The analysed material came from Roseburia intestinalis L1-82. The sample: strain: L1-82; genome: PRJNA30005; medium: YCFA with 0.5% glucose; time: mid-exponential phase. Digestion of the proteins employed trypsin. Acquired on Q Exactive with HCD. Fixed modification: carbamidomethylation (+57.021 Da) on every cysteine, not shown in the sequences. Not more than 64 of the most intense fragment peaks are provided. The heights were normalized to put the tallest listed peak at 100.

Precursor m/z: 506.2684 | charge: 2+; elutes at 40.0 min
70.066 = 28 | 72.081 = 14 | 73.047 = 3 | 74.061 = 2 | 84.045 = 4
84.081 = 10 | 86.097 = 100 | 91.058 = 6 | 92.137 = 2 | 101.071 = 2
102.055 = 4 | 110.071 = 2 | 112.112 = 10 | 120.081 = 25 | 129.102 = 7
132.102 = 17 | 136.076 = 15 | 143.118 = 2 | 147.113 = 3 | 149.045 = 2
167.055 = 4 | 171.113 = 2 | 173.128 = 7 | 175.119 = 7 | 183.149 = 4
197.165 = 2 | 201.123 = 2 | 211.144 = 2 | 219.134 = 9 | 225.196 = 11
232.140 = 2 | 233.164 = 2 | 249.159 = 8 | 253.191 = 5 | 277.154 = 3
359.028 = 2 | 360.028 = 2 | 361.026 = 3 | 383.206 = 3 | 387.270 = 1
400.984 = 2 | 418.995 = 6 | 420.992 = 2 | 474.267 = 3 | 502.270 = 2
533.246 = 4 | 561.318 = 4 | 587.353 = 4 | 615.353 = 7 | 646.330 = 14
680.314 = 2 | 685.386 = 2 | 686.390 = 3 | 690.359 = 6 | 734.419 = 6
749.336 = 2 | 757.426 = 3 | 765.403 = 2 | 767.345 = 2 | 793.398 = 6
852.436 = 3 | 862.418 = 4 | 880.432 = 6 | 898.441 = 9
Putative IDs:
- IGGRFDFSI | 99%
Elemental formula: C47H70N12O13
Calculated mass: 1010.5185 Da
Error: +3.7 ppm
Backbone bonds with an ion: 5 of 8
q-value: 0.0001
Measured neutral mass: 1010.522 Da
Stretches of unproven order: G3-D6
Peak labels: 86.097 immonium L/I, 120.081 immonium F, 132.102 y(1), 143.118 a(2), 171.113 b(2), 201.123 y(2)-H2O, 219.134 y(2), 646.330 b(6), 765.403 a(7), 793.398 b(7), 852.436 a(8), 862.418 b(8)-H2O, 880.432 b(8), 898.441 y(8)